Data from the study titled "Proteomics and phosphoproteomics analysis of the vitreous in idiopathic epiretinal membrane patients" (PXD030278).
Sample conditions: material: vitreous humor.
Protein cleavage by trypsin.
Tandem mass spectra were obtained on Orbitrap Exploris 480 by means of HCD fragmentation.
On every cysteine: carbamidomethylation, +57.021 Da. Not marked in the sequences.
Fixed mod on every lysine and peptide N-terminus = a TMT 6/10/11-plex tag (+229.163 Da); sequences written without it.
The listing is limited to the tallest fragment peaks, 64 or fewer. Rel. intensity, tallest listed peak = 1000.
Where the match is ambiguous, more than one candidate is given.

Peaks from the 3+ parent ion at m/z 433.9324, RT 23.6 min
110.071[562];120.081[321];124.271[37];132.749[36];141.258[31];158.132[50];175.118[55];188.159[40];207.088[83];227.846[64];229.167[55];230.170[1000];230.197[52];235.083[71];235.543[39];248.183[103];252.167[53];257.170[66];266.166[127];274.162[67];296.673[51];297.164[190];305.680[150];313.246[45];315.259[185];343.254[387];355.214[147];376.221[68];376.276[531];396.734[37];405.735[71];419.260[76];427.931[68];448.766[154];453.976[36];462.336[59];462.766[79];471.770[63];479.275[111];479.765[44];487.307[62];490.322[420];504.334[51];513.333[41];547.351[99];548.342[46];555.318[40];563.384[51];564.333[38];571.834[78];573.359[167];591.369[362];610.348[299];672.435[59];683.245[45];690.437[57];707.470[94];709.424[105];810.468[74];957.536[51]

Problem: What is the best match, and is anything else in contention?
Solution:
  IFTVN(-17.03)HK - good, 90%

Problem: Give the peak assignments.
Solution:
* 230.170 = tag ion
* 110.071 = H immonium
* 376.276 = y1
* 490.322 = b2
* 343.254 = b1
* 591.369 = b3
* 120.081 = F immonium
* 610.348 = y3
* 297.164 = y3-NH3++
* 315.259 = a1
* 573.359 = b3-H2O
* 305.680 = y3++
* 355.214 = y4++
* 479.275 = y6++
* 709.424 = y4
* 207.088 = int N(-17.03)H-CO
* 462.766 = b6++
* 810.468 = y5
* 235.083 = int N(-17.03)H
* 405.735 = y5++
* 427.931 = p-H2O+++
* 257.170 = y2++
* 462.336 = a2
* 672.435 = b4-H2O
* 690.437 = b4
* 957.536 = y6
* 563.384 = a3
* 513.333 = y2
* 396.734 = y5-H2O++

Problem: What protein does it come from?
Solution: Complement C3 (C3, P01024), residues 149 to 155.

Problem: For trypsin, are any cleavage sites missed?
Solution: The peptide contains none.

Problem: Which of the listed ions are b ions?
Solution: b1, b2, b3, b4 and b6.